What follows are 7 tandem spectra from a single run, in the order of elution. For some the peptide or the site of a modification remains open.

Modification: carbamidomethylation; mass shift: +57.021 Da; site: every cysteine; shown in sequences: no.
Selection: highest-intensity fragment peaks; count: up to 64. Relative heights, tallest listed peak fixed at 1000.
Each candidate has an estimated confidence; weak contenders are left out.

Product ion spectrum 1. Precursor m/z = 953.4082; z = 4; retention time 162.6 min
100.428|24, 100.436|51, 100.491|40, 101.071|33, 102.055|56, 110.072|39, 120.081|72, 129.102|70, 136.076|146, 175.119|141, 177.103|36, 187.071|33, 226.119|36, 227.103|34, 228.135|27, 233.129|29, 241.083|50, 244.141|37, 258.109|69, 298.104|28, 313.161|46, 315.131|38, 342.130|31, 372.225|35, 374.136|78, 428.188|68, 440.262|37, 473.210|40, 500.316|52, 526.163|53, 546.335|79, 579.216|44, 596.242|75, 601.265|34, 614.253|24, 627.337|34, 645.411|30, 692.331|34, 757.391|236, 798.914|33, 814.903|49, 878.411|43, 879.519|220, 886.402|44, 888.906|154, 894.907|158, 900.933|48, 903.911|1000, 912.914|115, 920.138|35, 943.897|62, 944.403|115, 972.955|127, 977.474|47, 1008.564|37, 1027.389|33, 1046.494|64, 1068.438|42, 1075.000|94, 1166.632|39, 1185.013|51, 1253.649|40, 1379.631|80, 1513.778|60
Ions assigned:
* 175.12 = y1
* 546.34 = y5
* 645.41 = y6
* 879.52 = y8
* 440.26 = y8²⁺
* 1008.56 = y9
* 1166.63 = y11
* 1253.65 = y12
* 627.34 = y12²⁺
* 1513.78 = y14
* 757.39 = y14²⁺
* 814.90 = y15²⁺
* 900.93 = y17²⁺
* 972.96 = y19²⁺
* 1046.49 = y20²⁺
* 1075.00 = y21²⁺
* 614.25 = b7-H3PO4
* 101.07 = a1
* 315.13 = internal QEG
* 372.23 = internal SGVK
* 374.14 = internal PM(+15.99)E
* 473.21 = internal PM(+15.99)EV
* 601.27 = internal PM(+15.99)EVQ
* 102.06 = Imm-E
* 110.07 = Imm-H
* 120.08 = Imm-F
* 136.08 = Imm-Y
Interpretation: QGSGSS(+79.97)QPM(+15.99)EVQEGYGFGSGDDPYSSAEPHVSGVKR selected as M+1
Estimated confidence: speculative, 30%
Runners-up: QGSGS(+79.97)SQPM(+15.99)EVQEGYGFGSGDDPYSSAEPHVSGVKR selected as M+1 (speculative, 30%); QGS(+79.97)GSSQPM(+15.99)EVQEGYGFGSGDDPYSSAEPHVSGVKR selected as M+1 (speculative, 25%)
Localization is not certain.

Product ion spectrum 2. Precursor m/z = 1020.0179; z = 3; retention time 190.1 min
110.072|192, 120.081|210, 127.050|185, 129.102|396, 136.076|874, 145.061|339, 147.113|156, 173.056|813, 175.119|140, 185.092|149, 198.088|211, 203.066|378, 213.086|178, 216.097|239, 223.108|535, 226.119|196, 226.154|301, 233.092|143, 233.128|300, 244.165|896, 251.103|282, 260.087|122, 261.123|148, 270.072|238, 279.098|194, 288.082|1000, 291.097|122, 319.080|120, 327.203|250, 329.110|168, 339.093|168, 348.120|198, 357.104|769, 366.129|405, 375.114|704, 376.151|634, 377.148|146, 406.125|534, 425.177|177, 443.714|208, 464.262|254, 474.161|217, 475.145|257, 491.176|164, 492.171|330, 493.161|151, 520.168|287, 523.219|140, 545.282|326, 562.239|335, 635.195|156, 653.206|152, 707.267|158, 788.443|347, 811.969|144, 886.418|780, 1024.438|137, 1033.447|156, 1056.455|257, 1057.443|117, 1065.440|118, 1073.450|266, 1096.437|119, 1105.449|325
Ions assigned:
* 147.11 = y1
* 244.17 = y2
* 425.18 = y3
* 562.24 = y4
* 886.42 = y7
* 443.71 = y7²⁺
* 1033.45 = y8
* 173.06 = b2
* 288.08 = b3
* 375.11 = b4
* 653.21 = b6
* 129.10 = y1-H2O
* 226.15 = y2-H2O
* 327.20 = y3-H3PO4
* 464.26 = y4-H3PO4
* 788.44 = y7-H3PO4
* 270.07 = b3-H2O
* 357.10 = b4-H2O
* 520.17 = b5-H2O
* 635.20 = b6-H2O
* 145.06 = a2
* 260.09 = a3
* 185.09 = internal DP-CO
* 203.07 = internal DS
* 213.09 = internal DP
* 223.11 = internal SY-CO
* 226.12 = internal PQ
* 233.09 = internal SY-H2O
* 233.13 = internal PY-CO
* 251.10 = internal SY
* 261.12 = internal PY
* 279.10 = internal YD
* 319.08 = internal HT(+79.97)
* 348.12 = internal DSY-H2O
* 366.13 = internal DSY
* 376.15 = internal YDP
* 406.13 = internal EEM(+15.99)
* 491.18 = internal DPYD
* 523.22 = internal PYDF
* 110.07 = Imm-H
* 120.08 = Imm-F
* 136.08 = Imm-Y
Interpretation: DGDSYDPYDFS(+79.97)DT(+79.97)EEEM(+15.99)PQVHT(+79.97)PK
Estimated confidence: speculative, 35%
Runners-up: DGDSYDPY(+79.97)DFS(+79.97)DTEEEM(+15.99)PQVHT(+79.97)PK (speculative, 30%); DGDSYDPY(+79.97)DFSDT(+79.97)EEEM(+15.99)PQVHT(+79.97)PK (speculative, 20%)
Localization is not certain.

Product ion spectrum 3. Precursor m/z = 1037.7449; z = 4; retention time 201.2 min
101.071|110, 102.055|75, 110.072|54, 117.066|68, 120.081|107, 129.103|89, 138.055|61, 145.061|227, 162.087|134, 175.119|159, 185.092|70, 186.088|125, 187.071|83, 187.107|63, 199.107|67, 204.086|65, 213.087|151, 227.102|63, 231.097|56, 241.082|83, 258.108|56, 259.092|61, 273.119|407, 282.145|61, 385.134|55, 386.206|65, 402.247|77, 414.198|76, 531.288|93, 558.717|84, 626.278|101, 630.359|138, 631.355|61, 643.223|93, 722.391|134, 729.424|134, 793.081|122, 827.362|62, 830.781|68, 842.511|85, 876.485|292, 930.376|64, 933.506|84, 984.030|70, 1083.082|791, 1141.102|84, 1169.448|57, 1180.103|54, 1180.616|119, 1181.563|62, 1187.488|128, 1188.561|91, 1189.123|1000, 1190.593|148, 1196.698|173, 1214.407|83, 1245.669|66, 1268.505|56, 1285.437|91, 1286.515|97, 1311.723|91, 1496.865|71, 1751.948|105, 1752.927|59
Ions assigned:
* 175.12 = y1
* 402.25 = y3
* 531.29 = y4
* 630.36 = y5
* 729.42 = y6
* 842.51 = y7
* 1196.70 = y11
* 1311.72 = y12
* 1751.95 = y17
* 876.49 = y17²⁺
* 933.51 = y18²⁺
* 984.03 = y19²⁺
* 1083.08 = y21²⁺
* 722.39 = y21³⁺
* 1189.12 = y23²⁺
* 793.08 = y23³⁺
* 1245.67 = y24²⁺
* 830.78 = y24³⁺
* 259.09 = b2
* 1214.41 = b11
* 1285.44 = b12
* 1180.10 = y23-H2O²⁺
* 1180.62 = y23-NH3²⁺
* 241.08 = b2-H2O
* 385.13 = b4-H2O
* 930.38 = b9-H3PO4
* 102.06 = a1
* 231.10 = a2
* 117.07 = internal GS-CO
* 145.06 = internal GS
* 185.09 = internal PS
* 186.09 = internal GQ
* 187.07 = internal EG
* 187.11 = internal VS
* 199.11 = internal PT
* 213.09 = internal PD
* 258.11 = internal EQ
* 273.12 = internal SGQ
* 386.21 = internal SGQL
* 414.20 = internal PTTN
* 626.28 = internal PDPTTN
* 101.07 = Imm-Q
Interpretation: EEGSLS(+79.97)DTEADAVSGQLPDPTTNPSAGKDGPSLLVVEQVR selected as M+2
Estimated confidence: tentative, 40%
Runners-up: EEGS(+79.97)LSDTEADAVSGQLPDPTTNPSAGKDGPSLLVVEQVR selected as M+2 (speculative, 35%); EEGSLSDT(+79.97)EADAVSGQLPDPTTNPSAGKDGPSLLVVEQVR selected as M+2 (speculative, 20%)
Localization is not certain.

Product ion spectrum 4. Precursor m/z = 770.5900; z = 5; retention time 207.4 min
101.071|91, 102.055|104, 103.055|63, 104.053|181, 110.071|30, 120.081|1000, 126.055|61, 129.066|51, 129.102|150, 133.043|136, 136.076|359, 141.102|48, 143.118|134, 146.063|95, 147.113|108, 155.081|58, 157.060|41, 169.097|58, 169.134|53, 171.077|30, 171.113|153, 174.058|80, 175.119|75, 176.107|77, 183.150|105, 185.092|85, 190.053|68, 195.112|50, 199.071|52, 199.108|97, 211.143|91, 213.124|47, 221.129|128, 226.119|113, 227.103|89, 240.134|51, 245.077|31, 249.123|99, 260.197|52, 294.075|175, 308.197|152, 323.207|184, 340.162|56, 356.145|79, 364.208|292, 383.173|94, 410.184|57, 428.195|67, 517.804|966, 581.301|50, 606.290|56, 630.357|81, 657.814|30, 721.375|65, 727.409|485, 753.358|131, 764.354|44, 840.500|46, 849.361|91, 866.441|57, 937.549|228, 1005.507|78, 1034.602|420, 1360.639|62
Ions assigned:
* 147.11 = y1
* 260.20 = y2
* 630.36 = y7
* 727.41 = y8
* 364.21 = y8²⁺
* 840.50 = y9
* 937.55 = y10
* 1034.60 = y11
* 517.80 = y11²⁺
* 249.12 = b2
* 129.10 = y1-H2O
* 221.13 = a2
* 129.07 = internal GA
* 143.12 = internal LG-CO
* 155.08 = internal PG
* 171.11 = internal LG
* 183.15 = internal PL-CO
* 185.09 = internal PS
* 195.11 = internal PP
* 199.11 = internal PT
* 211.14 = internal PL
* 226.12 = internal PGA
* 308.20 = internal PPL
* 323.21 = internal PPK
* 101.07 = Imm-Q
* 102.06 = Imm-E
* 120.08 = Imm-F
Interpretation: FTSSQTQS(+79.97)PTPPKPPSPSFELGLSSFPPLPGAAGNLK selected as M+2
Estimated confidence: speculative, 30%
Runners-up: FTSSQTQSPTPPKPPS(+79.97)PSFELGLSSFPPLPGAAGNLK selected as M+2 (speculative, 15%); FTSS(+79.97)QTQSPTPPKPPSPSFELGLSSFPPLPGAAGNLK selected as M+2 (speculative, 10%); FTS(+79.97)SQTQSPTPPKPPSPSFELGLSSFPPLPGAAGNLK selected as M+2 (speculative, 10%)
Localization is not certain.

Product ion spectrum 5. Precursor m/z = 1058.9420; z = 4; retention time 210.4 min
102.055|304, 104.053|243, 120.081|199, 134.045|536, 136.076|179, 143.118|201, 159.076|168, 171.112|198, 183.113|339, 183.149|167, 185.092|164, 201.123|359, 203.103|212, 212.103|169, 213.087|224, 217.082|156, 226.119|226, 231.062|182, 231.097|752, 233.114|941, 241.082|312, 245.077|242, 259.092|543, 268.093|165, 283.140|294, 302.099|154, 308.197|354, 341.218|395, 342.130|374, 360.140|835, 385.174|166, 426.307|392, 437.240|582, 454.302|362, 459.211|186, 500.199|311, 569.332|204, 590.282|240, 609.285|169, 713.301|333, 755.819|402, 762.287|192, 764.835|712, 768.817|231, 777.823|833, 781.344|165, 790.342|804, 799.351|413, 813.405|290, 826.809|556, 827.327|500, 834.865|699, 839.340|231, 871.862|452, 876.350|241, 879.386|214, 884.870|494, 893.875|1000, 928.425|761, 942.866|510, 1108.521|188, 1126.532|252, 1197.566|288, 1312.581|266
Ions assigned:
* 134.05 = y1
* 233.11 = y2
* 942.87 = y16²⁺
* 171.11 = b2
* 341.22 = b4
* 454.30 = b5
* 569.33 = b6
* 813.41 = b8
* 928.43 = b9
* 1126.53 = b11
* 1197.57 = b12
* 1312.58 = b13
* 893.88 = y16-H3PO4²⁺
* 1108.52 = b11-H2O
* 143.12 = a2
* 426.31 = a5
* 302.10 = internal ADD
* 308.20 = internal PPL
* 342.13 = internal TEE-H2O
* 360.14 = internal TEE
* 385.17 = internal DPTA
* 437.24 = internal PPLE
* 459.21 = internal VTEE
* 500.20 = internal PTADD
* 609.29 = internal PPLEGD
* 102.06 = Imm-E
* 104.05 = Imm-M
Interpretation: LGLGIDEDDPTADDTSAAVTEEMPPLEGDDDTS(+79.97)RMEEVD selected as M+2
Estimated confidence: fair, 65%
Runners-up: LGLGIDEDDPTADDTSAAVTEEMPPLEGDDDT(+79.97)SRMEEVD selected as M+2 (speculative, 25%)
Localization is not certain.

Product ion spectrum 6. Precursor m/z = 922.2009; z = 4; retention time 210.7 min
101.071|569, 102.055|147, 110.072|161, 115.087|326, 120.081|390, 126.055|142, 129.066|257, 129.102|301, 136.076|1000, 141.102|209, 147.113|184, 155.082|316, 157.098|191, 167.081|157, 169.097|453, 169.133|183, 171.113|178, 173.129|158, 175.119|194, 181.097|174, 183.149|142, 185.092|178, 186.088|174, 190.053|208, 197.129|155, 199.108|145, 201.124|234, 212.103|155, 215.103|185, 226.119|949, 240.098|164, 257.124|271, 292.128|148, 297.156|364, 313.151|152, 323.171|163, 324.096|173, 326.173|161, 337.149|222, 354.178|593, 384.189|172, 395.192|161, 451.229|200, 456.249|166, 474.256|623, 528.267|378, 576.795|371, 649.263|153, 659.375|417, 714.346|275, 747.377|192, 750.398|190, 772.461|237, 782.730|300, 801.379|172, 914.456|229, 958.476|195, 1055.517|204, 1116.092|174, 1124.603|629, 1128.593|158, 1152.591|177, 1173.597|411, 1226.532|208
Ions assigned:
* 147.11 = y1
* 474.26 = y4
* 659.38 = y6
* 772.46 = y7
* 1173.60 = y22²⁺
* 782.73 = y22³⁺
* 157.10 = b2
* 324.10 = b3
* 649.26 = b6
* 1226.53 = b11
* 456.25 = y4-H2O
* 1124.60 = y22-H3PO4²⁺
* 226.12 = b3-H3PO4
* 323.17 = b4-H3PO4
* 714.35 = b7-H3PO4
* 801.38 = b8-H3PO4
* 914.46 = b9-H3PO4
* 129.10 = a2
* 155.08 = internal PG
* 167.08 = internal PS-H2O
* 171.11 = internal IG
* 173.13 = internal SL-CO
* 181.10 = internal PT-H2O
* 185.09 = internal PS
* 186.09 = internal GQ
* 199.11 = internal PT
* 201.12 = internal SL
* 215.10 = internal VD
* 326.17 = internal PLD
* 101.07 = Imm-Q
* 102.06 = Imm-E
* 136.08 = Imm-Y
Interpretation: VGS(+79.97)PLDYSLVDLPSTNGQS(+79.97)PGKAIENLIGKPTEK selected as M+1
Estimated confidence: fair, 65%
Runners-up: VGS(+79.97)PLDYSLVDLPST(+79.97)NGQSPGKAIENLIGKPTEK selected as M+1 (speculative, 15%); VGS(+79.97)PLDYSLVDLPS(+79.97)TNGQSPGKAIENLIGKPTEK selected as M+1 (speculative, 10%)
Localization is not certain.

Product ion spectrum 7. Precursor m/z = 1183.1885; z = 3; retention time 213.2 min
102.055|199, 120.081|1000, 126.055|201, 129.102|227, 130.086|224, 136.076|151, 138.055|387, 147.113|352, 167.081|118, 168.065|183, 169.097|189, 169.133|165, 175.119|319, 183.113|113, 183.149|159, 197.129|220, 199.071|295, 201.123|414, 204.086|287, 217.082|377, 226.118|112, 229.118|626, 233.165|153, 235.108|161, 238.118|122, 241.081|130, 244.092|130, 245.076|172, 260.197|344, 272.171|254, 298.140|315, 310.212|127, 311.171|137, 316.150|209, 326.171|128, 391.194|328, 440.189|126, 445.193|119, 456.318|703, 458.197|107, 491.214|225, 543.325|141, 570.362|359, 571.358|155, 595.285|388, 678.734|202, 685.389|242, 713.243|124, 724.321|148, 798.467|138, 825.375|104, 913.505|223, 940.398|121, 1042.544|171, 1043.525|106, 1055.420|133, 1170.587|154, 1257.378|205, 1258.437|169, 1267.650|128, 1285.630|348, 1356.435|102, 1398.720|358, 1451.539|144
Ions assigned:
* 147.11 = y1
* 260.20 = y2
* 456.32 = y4
* 570.36 = y5
* 685.39 = y6
* 798.47 = y7
* 913.51 = y8
* 1042.54 = y9
* 1170.59 = y10
* 1285.63 = y11
* 1398.72 = y12
* 458.20 = b7
* 1257.38 = b14
* 1356.44 = b15
* 129.10 = y1-H2O
* 130.09 = y1-NH3
* 1043.53 = y18-NH3²⁺
* 440.19 = b7-H2O
* 298.14 = internal EVS-H2O
* 310.21 = internal PVL
* 311.17 = internal NPV
* 316.15 = internal EVS
* 445.19 = internal EVSE
* 102.06 = Imm-E
* 120.08 = Imm-F
Interpretation: TGGGGGASGS(+79.97)DEDEVSEVESFILDQEDLDNPVLK selected as M+2
Estimated confidence: tentative, 50%
Runners-up: TGGGGGAS(+79.97)GSDEDEVSEVESFILDQEDLDNPVLK selected as M+2 (speculative, 30%)
Localization is not certain.

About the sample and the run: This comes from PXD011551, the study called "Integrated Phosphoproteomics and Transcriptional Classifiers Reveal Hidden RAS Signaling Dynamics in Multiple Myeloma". The origin of the sample is Homo sapiens. Phosphoproteomics of human multiple myeloma cell lines to study RAS-related signaling. Here two lines, MM.1S and AMO-1, are profiled in three biological replicates each, label-free. Cells lysed in guanidine HCl, trypsin digested, desalted on C18, phosphopeptides enriched by Fe3+-IMAC; nanoLC 3.5 h gradient on C18, Q Exactive Plus, data-dependent HCD, label-free. The sample: health: multiple myeloma; strain: AMO-1; extract: phosphopeptide enrichment (Fe3+-IMAC). Protease: trypsin. MS/MS on Q Exactive Plus, fragmentation by HCD.